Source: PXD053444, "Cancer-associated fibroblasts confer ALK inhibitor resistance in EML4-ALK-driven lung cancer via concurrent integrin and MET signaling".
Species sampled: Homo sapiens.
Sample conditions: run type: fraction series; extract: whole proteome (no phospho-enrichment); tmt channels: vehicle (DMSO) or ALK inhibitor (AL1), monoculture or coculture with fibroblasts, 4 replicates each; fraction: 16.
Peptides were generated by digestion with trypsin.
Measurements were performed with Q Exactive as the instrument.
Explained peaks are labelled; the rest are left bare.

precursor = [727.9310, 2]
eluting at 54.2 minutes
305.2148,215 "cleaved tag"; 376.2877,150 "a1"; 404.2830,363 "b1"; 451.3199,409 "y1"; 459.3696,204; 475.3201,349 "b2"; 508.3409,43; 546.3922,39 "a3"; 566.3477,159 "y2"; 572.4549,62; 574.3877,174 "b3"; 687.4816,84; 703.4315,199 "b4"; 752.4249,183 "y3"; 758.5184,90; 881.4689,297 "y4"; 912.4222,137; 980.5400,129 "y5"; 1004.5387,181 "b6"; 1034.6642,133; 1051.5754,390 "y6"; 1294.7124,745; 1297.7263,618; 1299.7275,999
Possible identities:
  [TMTpro]-VAVEWDK[TMTpro] | 99%
Elemental formula: C55[13C]14H109N11[15N]4O18; Calculated monoisotopic mass: 1453.8426 Da; Intensity explained: 51%; Bond coverage: 6 of 6; Protein: Soluble calcium-activated nucleotidase 1 (CANT1, Q8WVQ1); Species: Homo sapiens; Observed mass: 1453.847 Da; Order not fixed by the main ion series: none